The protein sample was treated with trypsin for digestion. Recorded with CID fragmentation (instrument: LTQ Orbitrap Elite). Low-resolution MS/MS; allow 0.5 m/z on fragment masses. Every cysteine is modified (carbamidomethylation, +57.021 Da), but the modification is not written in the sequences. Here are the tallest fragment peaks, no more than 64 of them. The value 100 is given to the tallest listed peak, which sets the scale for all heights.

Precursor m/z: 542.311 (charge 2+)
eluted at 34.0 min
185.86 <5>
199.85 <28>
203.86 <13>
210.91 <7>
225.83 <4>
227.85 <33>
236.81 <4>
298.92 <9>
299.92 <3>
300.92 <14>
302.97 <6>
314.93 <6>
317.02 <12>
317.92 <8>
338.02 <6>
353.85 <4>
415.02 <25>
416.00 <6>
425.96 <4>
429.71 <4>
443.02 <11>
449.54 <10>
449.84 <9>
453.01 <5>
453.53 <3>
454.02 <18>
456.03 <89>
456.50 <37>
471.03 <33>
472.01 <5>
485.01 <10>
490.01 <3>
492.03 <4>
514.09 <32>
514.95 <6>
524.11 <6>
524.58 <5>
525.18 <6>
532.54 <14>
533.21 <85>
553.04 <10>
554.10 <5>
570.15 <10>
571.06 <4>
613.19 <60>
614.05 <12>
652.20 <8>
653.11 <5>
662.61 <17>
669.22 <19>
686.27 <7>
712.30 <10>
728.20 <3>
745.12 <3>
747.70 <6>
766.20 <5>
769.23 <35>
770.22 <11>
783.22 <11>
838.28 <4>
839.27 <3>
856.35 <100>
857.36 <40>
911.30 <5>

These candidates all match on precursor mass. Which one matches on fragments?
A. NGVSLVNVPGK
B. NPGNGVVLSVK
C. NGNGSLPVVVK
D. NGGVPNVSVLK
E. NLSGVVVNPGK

Best fit: E
Series b and y, matched ions: 9 for A, 2 for B, 4 for C, 2 for D and 15 for E.

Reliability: secure
Marked peaks:
- 185.86: y2-H2O
- 199.85: a2
- 203.86: y2
- 210.91: b2-NH3
- 227.85: b2
- 300.92: y3
- 314.93: b3
- 415.02: y4
- 416.00: y4 iso1
- 443.02: a5
- 453.01: b5-H2O
- 454.02: b5-NH3
- 471.03: b5
- 472.01: b5 iso1
- 485.01: y10++
- 514.09: y5
- 514.95: y5 iso1
- 533.21: p-H2O++
- 553.04: b6-NH3
- 554.10: b6-NH3 iso1
- 570.15: b6
- 571.06: b6 iso1
- 613.19: y6
- 614.05: y6 iso1
- 652.20: b7-NH3
- 669.22: b7
- 712.30: y7
- 766.20: b8-NH3
- 769.23: y8
- 770.22: y8 iso1
- 783.22: b8
- 838.28: y9-H2O
- 856.35: y9
- 857.36: y9 iso1